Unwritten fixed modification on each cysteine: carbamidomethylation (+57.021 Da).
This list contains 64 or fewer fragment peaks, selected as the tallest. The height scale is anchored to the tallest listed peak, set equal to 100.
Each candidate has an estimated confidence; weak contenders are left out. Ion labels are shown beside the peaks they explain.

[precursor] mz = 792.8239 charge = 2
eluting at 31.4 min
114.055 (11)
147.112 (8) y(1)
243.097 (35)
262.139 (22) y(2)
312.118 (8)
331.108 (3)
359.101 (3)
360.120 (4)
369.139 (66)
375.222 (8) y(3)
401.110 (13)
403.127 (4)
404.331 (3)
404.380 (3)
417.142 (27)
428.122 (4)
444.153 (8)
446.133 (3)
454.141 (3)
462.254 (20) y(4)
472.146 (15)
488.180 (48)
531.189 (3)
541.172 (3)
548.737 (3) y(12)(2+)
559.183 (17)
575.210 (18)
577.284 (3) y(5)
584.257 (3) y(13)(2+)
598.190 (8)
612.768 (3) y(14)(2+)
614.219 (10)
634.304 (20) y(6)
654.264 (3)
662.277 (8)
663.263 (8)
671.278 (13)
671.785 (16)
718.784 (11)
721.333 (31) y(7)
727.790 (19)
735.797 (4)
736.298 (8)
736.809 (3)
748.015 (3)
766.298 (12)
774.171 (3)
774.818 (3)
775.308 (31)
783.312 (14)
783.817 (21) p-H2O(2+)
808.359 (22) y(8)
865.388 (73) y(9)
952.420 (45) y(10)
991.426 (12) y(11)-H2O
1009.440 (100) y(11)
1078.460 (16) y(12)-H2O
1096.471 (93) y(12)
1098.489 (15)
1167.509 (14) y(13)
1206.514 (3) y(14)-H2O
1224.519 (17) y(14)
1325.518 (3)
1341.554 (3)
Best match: AECGASGSGSSGDSLDK
Chance of being right: 0.99
Modifications: only the fixed ones
Explained intensity: 52%
Bonds covered: 14 of 16
Observed mass: 1583.633 Da

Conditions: Sample: Homo sapiens. Protein digestion was performed with trypsin. Note that fragmentation was by HCD.